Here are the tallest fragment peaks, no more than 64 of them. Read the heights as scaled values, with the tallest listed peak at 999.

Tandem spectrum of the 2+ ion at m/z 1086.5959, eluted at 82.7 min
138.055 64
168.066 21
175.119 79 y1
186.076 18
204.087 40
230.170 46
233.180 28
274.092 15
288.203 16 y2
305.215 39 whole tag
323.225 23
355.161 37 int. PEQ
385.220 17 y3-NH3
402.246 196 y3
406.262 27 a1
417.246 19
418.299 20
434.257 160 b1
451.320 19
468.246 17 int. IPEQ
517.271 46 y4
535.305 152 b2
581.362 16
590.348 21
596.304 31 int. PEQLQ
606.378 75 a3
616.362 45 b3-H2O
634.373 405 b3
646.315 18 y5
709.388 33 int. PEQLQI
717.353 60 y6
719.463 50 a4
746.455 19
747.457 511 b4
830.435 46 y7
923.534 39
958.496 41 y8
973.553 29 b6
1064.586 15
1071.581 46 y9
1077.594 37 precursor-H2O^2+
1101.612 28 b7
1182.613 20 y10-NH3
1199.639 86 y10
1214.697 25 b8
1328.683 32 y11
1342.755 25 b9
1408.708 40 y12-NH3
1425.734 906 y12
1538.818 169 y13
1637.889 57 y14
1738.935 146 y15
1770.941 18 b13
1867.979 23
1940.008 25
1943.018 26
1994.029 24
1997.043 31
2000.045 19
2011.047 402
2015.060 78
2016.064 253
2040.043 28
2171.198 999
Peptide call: [+304.2071]-ETVIPEQLQIAEDNLR (confidence 99%)
Mods: a TMTpro tag on the N-terminus; Calculated mass: 2171.1759 Da; Mass error: +0.6 ppm; Intensity explained: 62%; Backbone bonds with an ion: 15 of 15; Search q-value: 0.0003; Protein: Choline transporter-like protein 1 (Slc44a1, Q8VII6); Neutral mass: 2171.177 Da; Stretches of unproven order: none

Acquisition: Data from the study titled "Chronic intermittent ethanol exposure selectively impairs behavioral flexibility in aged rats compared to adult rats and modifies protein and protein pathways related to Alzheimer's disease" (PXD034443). Organism: Rattus norvegicus. The sample: material: hippocampus; time: young adult (8 weeks old at start); tmt mix: ethanol gavage and water gavage rats; fraction: 15. Proteins were digested with trypsin. Measured on Q Exactive HF.